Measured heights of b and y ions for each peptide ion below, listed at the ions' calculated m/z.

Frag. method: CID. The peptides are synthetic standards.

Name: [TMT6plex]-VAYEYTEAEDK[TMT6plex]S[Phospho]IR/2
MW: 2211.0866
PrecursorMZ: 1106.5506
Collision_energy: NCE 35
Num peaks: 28
329.239 2 b1
400.276 6 b2
455.201 1 y3
563.339 7 b3
564.287 2 y7²⁺
692.382 18 b4
812.459 23 y4
825.385 1 y11²⁺
855.445 11 b5
879.454 1 b11²⁺
906.916 6 y12²⁺
927.486 8 y5
942.435 5 y13²⁺
956.493 9 b6
962.953 1 b12²⁺
1019.495 10 b13²⁺
1085.535 20 b7
1127.566 5 y7
1156.572 9 b8
1256.609 2 y8
1285.615 20 b9
1357.656 1 y9
1400.642 100 b10
1520.719 5 y10
1649.762 1 y11
1757.900 5 b11
1812.825 2 y12
1883.863 2 y13

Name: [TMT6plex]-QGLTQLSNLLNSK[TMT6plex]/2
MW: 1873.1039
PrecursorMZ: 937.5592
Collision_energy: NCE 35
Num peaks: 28
358.229 32 b1
376.276 23 y1
415.250 32 b2
463.308 36 y2
528.334 47 b3
559.343 3 y8²⁺
577.351 64 y3
629.382 33 b4
673.896 4 y10²⁺
690.435 57 y4
730.438 2 y11²⁺
757.441 82 b5
758.948 15 y12²⁺
803.519 31 y5
870.525 69 b6
917.562 33 y6
957.557 26 b7
1004.594 100 y7
1071.600 40 b8
1117.678 54 y8
1184.684 48 b9
1245.736 35 y9
1297.768 44 b10
1346.784 58 y10
1411.811 28 b11
1459.868 8 y11
1498.843 16 b12
1516.890 61 y12

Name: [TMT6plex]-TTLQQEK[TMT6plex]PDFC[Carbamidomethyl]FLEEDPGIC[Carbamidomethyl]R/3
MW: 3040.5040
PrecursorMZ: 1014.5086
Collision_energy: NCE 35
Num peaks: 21
602.308 52 y5
644.387 5 b7²⁺
673.408 1 b4
750.427 12 b9²⁺
801.467 1 b5
903.977 2 b11²⁺
930.509 3 b6
975.420 1 y8
977.511 3 b12²⁺
1034.053 2 b13²⁺
1056.508 2 y15²⁺
1098.574 5 b14²⁺
1121.030 1 y16²⁺
1163.095 4 b15²⁺
1220.609 100 b16²⁺
1287.767 3 b7
1356.154 1 y20²⁺
1434.203 1 b20²⁺
1499.847 2 b9
1542.672 5 y12
1754.751 1 y14

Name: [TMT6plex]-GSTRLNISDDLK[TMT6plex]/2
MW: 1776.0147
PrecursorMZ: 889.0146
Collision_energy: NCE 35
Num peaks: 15
376.276 38 y1
489.360 100 y2
587.325 15 b9²⁺
604.387 54 y3
644.838 15 b10²⁺
701.380 8 b11²⁺
702.406 8 y10²⁺
719.414 8 y4
806.446 15 y5
858.500 31 b6
1058.616 8 b8
1146.657 8 y8
1173.642 69 b9
1288.669 92 b10
1401.754 15 b11

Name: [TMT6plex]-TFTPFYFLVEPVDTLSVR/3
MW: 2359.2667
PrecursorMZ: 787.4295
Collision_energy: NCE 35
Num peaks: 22
331.218 11 b1
361.219 11 y3
443.753 15 y8²⁺
474.303 6 y4
478.286 2 b2
557.809 9 y10²⁺
575.351 13 y5
614.351 9 y11²⁺
687.885 22 y12²⁺
690.378 13 y6
769.417 67 y13²⁺
823.455 6 b5
886.499 100 y8
891.477 4 y15²⁺
986.518 15 b6
1015.542 63 y9
1114.610 22 y10
1133.587 15 b7
1227.694 4 y11
1246.671 11 b8
1345.739 6 b9
1474.782 7 b10

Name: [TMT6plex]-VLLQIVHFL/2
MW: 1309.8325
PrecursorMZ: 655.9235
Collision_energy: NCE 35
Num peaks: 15
279.170 3 y2
329.239 2 b1
416.229 20 y3
442.323 3 b2
515.298 4 y4
516.842 100 b7²⁺
555.407 5 b3
590.376 58 b8²⁺
628.382 2 y5
683.465 21 b4
796.549 40 b5
869.524 1 y7
895.618 84 b6
982.608 2 y8
1032.677 4 b7

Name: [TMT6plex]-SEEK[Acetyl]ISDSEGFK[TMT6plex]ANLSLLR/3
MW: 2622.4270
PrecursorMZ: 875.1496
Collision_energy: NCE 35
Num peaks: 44
317.202 3 b1
373.200 1 b4²⁺
401.287 1 y3
429.742 1 b5²⁺
446.245 5 b2
473.258 2 b6²⁺
488.319 4 y4
572.374 6 y8²⁺
574.288 2 b8²⁺
575.287 7 b3
601.403 3 y5
638.809 3 b9²⁺
645.908 3 y9²⁺
667.320 1 b10²⁺
674.419 22 y10²⁺
715.446 4 y6
738.940 3 y11²⁺
745.393 18 b4
782.456 100 y12²⁺
786.483 7 y7
839.970 8 y13²⁺
858.477 13 b5
883.486 4 y14²⁺
919.483 8 b12²⁺
940.028 7 y15²⁺
945.509 6 b6
955.001 8 b13²⁺
1012.023 6 b14²⁺
1025.081 13 y16²⁺
1060.536 44 b7
1068.565 9 b15²⁺
1089.602 15 y17²⁺
1112.081 7 b16²⁺
1143.741 3 y8
1147.568 4 b8
1154.123 6 y18²⁺
1168.623 7 b17²⁺
1225.165 17 b18²⁺
1276.611 7 b9
1333.632 2 b10
1347.831 3 y10
1480.700 2 b11
1563.906 3 y12
1765.965 1 y14

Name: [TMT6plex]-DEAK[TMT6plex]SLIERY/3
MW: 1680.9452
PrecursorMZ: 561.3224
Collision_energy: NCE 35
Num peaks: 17
182.081 1 y1
338.182 26 y2
345.197 16 b1
451.771 13 b4²⁺
467.225 3 y3
474.240 14 b2
495.287 17 b5²⁺
545.277 3 b3
551.829 44 b6²⁺
569.345 2 y7²⁺
580.309 3 y4
604.864 32 y8²⁺
608.371 54 b7²⁺
669.385 47 y9²⁺
672.892 100 b8²⁺
693.393 4 y5
780.425 5 y6

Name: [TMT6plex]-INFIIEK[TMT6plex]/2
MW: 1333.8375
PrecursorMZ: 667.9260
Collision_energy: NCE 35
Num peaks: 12
343.254 36 b1
376.276 56 y1
457.297 32 b2
505.318 46 y2
604.366 59 b3
618.402 72 y3
717.450 61 b4
731.486 56 y4
830.534 42 b5
878.555 37 y5
959.576 54 b6
992.598 100 y6

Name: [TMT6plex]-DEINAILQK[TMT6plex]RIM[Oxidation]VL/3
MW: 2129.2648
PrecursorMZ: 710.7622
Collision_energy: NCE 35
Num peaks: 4
474.240 50 b2
772.404 100 b5
829.023 50 y12²⁺
885.488 50 b6

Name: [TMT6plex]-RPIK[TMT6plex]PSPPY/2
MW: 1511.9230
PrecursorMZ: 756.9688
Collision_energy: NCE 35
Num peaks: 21
279.134 33 y2
376.187 93 y3
386.271 52 b1
459.268 2 y6²⁺
463.219 25 y4
477.337 42 b4²⁺
483.324 7 b2
515.810 4 y7²⁺
525.863 12 b5²⁺
560.271 62 y5
564.337 5 y8²⁺
569.379 87 b6²⁺
596.408 22 b3
617.905 40 b7²⁺
666.432 32 b8²⁺
917.529 20 y6
953.666 53 b4
1030.613 2 y7
1050.719 2 b5
1127.666 100 y8
1137.751 69 b6

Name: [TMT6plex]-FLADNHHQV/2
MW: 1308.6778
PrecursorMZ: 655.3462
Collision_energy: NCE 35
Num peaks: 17
246.145 2 y2
377.239 2 b1
383.204 14 y3
464.248 6 b6²⁺
490.323 2 b2
520.263 3 y4
532.777 46 b7²⁺
561.360 2 b3
596.807 100 b8²⁺
634.306 16 y5
676.387 33 b4
749.333 1 y6
790.430 8 b5
820.370 1 y7
927.489 38 b6
933.454 2 y8
1064.547 7 b7

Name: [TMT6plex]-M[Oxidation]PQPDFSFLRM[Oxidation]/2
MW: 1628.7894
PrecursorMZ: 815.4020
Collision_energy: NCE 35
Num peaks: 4
377.206 50 b1
732.879 50 b10²⁺
1028.487 25 y8
1253.598 100 y10